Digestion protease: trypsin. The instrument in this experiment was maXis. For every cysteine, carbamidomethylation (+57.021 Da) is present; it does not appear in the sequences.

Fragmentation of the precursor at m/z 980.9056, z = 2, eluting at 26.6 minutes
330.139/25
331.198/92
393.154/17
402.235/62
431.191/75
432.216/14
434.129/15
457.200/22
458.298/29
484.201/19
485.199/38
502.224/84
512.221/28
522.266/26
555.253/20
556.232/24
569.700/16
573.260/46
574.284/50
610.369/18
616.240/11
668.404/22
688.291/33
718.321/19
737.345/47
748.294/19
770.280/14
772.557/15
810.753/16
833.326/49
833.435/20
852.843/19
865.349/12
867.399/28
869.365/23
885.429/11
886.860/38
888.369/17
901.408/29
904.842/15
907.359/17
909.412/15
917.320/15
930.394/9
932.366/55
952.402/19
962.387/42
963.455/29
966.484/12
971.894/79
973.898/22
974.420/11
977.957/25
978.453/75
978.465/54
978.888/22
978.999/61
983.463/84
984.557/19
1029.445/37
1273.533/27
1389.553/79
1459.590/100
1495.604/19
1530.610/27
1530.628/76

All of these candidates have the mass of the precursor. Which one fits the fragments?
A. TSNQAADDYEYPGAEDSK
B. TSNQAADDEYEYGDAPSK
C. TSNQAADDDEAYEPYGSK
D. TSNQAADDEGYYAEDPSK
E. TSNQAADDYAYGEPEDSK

Option B.

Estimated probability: 0.99
Peak labels: [(330.139, "internal SNQ"), (331.198, "y(3)"), (402.235, "y(4)"), (431.191, "b(4)"), (485.199, "b(5)-NH3"), (502.224, "b(5)"), (555.253, "b(6)-H2O"), (556.232, "b(6)-NH3"), (573.260, "b(6)"), (574.284, "y(6)"), (688.291, "b(7)"), (737.345, "y(7)"), (886.860, "y(16)++"), (930.394, "y(17)++"), (932.366, "b(9)"), (971.894, "precursor-H2O++"), (1029.445, "y(9)"), (1273.533, "y(11)"), (1459.590, "y(13)"), (1530.628, "y(14)")]